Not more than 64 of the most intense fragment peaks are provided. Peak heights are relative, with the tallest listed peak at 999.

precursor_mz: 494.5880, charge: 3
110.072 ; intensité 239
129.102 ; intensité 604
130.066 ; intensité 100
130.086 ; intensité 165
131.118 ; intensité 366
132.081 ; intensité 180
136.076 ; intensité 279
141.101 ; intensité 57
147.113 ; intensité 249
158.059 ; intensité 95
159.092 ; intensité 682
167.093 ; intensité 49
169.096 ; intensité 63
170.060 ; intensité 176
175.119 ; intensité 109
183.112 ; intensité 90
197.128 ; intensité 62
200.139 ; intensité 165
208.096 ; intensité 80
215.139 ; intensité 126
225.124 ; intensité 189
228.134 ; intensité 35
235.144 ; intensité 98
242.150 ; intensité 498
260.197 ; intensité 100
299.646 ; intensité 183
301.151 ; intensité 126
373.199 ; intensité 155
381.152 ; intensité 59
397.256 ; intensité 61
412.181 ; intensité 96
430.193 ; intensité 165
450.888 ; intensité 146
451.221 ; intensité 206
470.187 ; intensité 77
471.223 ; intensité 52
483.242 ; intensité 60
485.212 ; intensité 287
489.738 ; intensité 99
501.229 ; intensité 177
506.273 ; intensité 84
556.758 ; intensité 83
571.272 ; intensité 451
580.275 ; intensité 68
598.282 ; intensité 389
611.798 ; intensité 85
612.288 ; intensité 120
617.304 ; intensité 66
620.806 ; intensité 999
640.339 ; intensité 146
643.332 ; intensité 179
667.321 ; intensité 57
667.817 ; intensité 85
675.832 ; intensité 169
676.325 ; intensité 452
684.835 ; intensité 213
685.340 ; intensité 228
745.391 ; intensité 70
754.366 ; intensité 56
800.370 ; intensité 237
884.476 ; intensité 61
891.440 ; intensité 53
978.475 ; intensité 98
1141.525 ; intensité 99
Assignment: IQVYSRHPAEN[-17.0265]GK [0.65]; another sequence or form [0.35]
Interpreted peaks: y1 (147.113), y3 (301.151), y4 (430.193), y5 (501.229), y6 (598.282), y6^2 (299.646), y8 (891.440), y9 (978.475), y9^2 (489.738), y10^2 (571.272), y11^2 (620.806), y12^2 (684.835), b2 (242.150), b7 (884.476), y1-H2O (129.102), y1-NH3 (130.086), y4-H2O (412.181), y6-H2O (580.275), y11-H2O^2 (611.798), y11-NH3^2 (612.288), y12-H2O^2 (675.832), y12-NH3^2 (676.325), b2-NH3 (225.124), int PA-CO (141.101), int PA (169.096), int QV-CO (200.139), int QV (228.134), int VYSR (506.273), H immonium (110.072), Y immonium (136.076), y12^2 iso1 (685.340)

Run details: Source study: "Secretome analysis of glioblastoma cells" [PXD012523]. Species: Homo sapiens. Sample conditions: strain: LN308 glioblastoma cell line; material: conditioned medium (secretome); medium: serum-free DMEM; extract: ethanol-precipitated proteins, tryptic digest. Cleavage enzyme: trypsin. Fragmentation by HCD; spectra measured on Q Exactive.